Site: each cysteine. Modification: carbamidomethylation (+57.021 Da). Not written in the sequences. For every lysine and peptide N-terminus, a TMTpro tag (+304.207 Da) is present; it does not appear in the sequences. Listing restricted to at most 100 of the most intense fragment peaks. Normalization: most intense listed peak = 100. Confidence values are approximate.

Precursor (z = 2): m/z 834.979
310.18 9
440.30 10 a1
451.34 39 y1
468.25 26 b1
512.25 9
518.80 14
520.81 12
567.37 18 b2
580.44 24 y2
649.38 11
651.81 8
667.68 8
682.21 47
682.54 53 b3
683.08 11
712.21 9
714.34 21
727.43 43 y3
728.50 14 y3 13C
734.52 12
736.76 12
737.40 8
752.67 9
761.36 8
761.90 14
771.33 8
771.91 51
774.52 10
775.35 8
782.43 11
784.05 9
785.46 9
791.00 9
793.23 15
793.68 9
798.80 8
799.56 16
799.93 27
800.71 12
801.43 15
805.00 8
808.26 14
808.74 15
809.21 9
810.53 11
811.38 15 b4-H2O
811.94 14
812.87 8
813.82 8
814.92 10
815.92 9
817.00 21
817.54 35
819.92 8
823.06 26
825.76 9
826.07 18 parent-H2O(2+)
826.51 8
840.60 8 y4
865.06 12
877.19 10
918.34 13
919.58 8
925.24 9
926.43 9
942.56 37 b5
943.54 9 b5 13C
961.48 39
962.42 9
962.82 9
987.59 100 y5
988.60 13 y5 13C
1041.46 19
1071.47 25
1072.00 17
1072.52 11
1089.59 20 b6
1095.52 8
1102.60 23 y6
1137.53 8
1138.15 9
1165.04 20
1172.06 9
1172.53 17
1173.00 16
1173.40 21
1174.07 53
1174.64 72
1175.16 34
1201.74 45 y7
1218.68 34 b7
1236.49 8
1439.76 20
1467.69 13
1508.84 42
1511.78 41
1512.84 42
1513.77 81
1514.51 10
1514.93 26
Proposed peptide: YVDFLFEK [confident, 99%]
Modifications: only the fixed ones; Molecular formula: C69[13C]14H123N11[15N]4O20; Explained intensity: 28%; Cleavages seen: 7 of 7; Protein: Metal-dependent hydrolase (KY5_3994, A0A291QBK6); Position in protein: 112-119; Species: Streptomyces formicae; Observed mass: 1667.943 Da

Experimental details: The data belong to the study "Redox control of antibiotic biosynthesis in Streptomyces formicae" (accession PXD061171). Taxon: Streptomyces formicae. The sample: material: whole-cell biomass; medium: SFM agar; time: 5 days growth. enzyme=trypsin. The fragmentation method was CID, and the measurements were made on Orbitrap Eclipse. MS2 resolution: low (0.5 m/z tolerance).